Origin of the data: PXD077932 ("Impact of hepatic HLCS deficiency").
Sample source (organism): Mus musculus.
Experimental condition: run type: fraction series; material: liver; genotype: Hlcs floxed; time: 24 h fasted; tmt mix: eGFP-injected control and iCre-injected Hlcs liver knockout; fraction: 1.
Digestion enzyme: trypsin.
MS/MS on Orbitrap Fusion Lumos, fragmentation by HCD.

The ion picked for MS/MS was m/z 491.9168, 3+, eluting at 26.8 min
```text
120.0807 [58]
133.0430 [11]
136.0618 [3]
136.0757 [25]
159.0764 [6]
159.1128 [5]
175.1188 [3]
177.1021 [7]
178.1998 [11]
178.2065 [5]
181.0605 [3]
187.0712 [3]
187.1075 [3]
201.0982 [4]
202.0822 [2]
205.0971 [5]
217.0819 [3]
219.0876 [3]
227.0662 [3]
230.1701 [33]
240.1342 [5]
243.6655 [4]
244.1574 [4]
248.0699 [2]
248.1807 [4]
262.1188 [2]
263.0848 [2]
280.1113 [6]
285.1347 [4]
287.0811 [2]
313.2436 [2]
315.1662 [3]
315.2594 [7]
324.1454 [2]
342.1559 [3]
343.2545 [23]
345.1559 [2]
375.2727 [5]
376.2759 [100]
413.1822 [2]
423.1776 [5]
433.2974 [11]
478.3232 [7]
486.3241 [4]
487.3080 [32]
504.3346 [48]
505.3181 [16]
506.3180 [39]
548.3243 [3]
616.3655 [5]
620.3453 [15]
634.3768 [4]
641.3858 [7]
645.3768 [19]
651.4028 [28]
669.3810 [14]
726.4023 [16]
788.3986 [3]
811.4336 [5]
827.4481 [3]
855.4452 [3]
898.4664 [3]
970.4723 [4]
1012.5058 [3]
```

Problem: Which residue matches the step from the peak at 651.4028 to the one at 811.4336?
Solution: The gap equals 160.0308 and corresponds to cysteine (C) with carbamidomethylation, which has a residue mass of 160.0306.

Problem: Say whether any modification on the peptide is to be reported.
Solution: Yes, it has carbamidomethylation on C9 and a TMT 6/10/11-plex tag on K12.

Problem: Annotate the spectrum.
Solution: 120.0807 immonium F, 133.0430 immonium C(cam), 159.0764 b2, 159.1128 internal-SV-CO, 177.1021 internal-GF-CO, 187.1075 internal-SV, 202.0822 internal-GGS, 205.0971 internal-GF, 230.1701 intact tag, 240.1342 b3-H2O, 244.1574 y2-NH3++, 248.0699 internal-SC[Carbamidomethyl], 262.1188 internal-GFG, 315.1662 b4, 376.2759 y1, 486.3241 y2-H2O, 487.3080 y2-NH3, 504.3346 y2, 634.3768 y3-NH3, 651.4028 y3, 811.4336 y4, 898.4664 y5, 1012.5058 y7

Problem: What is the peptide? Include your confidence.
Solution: ASVGFGGSC[Carbamidomethyl]FQK[TMT6plex]
Conf.: almost certain
Lower-ranked matches: none close

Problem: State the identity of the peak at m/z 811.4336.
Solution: The ion y4 gives the peak at m/z 811.4336; it corresponds to the last 4 residues (CFQK), charge 1+.

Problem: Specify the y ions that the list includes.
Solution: y1, y2, y3, y4, y5 and y7.

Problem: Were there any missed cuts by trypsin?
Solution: No.